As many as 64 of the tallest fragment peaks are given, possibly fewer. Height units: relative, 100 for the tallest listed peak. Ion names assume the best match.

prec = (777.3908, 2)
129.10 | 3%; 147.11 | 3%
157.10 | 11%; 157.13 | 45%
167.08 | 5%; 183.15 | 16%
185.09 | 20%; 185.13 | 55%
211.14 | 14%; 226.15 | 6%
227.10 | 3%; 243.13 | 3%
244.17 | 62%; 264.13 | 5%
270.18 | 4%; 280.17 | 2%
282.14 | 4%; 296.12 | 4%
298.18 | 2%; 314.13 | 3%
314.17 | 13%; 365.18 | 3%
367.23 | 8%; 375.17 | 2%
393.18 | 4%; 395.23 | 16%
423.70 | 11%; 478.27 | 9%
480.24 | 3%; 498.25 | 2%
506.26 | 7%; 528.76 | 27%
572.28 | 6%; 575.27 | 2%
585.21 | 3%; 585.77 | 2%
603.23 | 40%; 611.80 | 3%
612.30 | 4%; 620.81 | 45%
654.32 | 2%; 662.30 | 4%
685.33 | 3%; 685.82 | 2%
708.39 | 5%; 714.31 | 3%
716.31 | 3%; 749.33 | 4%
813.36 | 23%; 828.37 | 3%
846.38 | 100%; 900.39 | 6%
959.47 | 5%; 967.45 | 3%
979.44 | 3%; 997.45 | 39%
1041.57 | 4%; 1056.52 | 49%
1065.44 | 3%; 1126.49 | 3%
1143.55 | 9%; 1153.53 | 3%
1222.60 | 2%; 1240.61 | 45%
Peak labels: y1 = 147.11, y2 = 244.17, y5 = 575.27, y6 = 662.30, y7 = 749.33, y7++ = 375.17, y8 = 846.38, y8++ = 423.70, y9 = 959.47, y10 = 1056.52, y10++ = 528.76, y11 = 1143.55, y11++ = 572.28, y12 = 1240.61, y12++ = 620.81, y13++ = 685.33, b2 = 185.13, b3 = 314.17, b5 = 498.25, b7 = 708.39, y1-H2O = 129.10, y2-H2O = 226.15, y8-H2O = 828.37, y12-H2O = 1222.60, y12-H2O++ = 611.80, a2 = 157.13, internal PS-CO = 157.10, internal PS-H2O = 167.08, internal PL-CO = 183.15, internal PS = 185.09, internal PL = 211.14, internal EP = 227.10, internal LE = 243.13, internal PSP-H2O = 264.13, internal SPL-H2O = 280.17, internal PSP = 282.14, internal EPS-H2O = 296.12, internal SPL = 298.18, internal EPS = 314.13, internal PSPL = 395.23, internal PSSSED = 603.23, y12-H2O++ 13C = 612.30
Proposed sequence: ALEPSPLPSSSEDPK
Confidence in the match: confident
Next best: none
PTMs: none; Formula: C67H108N16O26; Calculated monoisotopic mass: 1552.7621 Da; Precursor error: +3.2 ppm; Matched intensity: 83%; Backbone bonds with an ion: 11 of 14; Source protein: Rho GTPase-activating protein 22 (ARHGAP22, Q7Z5H3); Taxon: Homo sapiens; Observed mass: 1552.767 Da; Order not fixed by the main ion series: A1-L2, S11-D13

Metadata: Sample: Homo sapiens. MS2 fragmentation method: HCD.